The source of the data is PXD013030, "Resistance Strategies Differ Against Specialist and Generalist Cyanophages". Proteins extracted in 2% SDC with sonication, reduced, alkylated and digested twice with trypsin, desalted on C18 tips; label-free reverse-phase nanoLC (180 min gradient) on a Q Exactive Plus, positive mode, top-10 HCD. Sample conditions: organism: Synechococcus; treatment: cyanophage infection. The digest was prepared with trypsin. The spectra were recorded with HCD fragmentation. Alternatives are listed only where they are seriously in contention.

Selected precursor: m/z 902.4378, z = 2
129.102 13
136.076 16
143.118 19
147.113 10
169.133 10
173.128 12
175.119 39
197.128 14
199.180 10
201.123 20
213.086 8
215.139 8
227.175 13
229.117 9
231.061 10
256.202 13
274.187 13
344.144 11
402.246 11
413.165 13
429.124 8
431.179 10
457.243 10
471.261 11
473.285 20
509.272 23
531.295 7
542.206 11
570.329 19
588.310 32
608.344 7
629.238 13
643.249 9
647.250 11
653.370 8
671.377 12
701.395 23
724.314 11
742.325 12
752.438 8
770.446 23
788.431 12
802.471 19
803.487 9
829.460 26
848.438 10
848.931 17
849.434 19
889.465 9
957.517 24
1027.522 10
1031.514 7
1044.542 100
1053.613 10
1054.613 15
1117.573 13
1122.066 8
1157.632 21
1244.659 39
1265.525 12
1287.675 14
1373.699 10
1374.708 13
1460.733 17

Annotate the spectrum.
y9+ at 1044.542 | y11+ at 1244.659 | y1+ at 175.119 | y5+ at 588.310 | y7+ at 829.460 | y8+ at 957.517 | y6+ at 701.395 | y10+ at 1157.632 | int(IS) at 201.123 | y4+ at 473.285 | y13+ at 1460.733 | y2+ at 274.187 | y12+ iso1 at 1374.708 | b6-H2O+ at 629.238 | b4-H2O+ at 413.165 | b7-H2O+ at 742.325 | int(IS-CO) at 173.128 | b5-H2O+ at 542.206 | b3+ at 344.144 | y3+ at 402.246 | b6+ at 647.250 | int(ISQQ) at 457.243 | y12+ at 1373.699 | b2+ at 231.061 | y9-NH3+ at 1027.522 | b4+ at 431.179 | int(DI) at 229.117

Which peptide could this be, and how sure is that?
N[Deamidated]DISESISQQIDAQVR, probability 0.99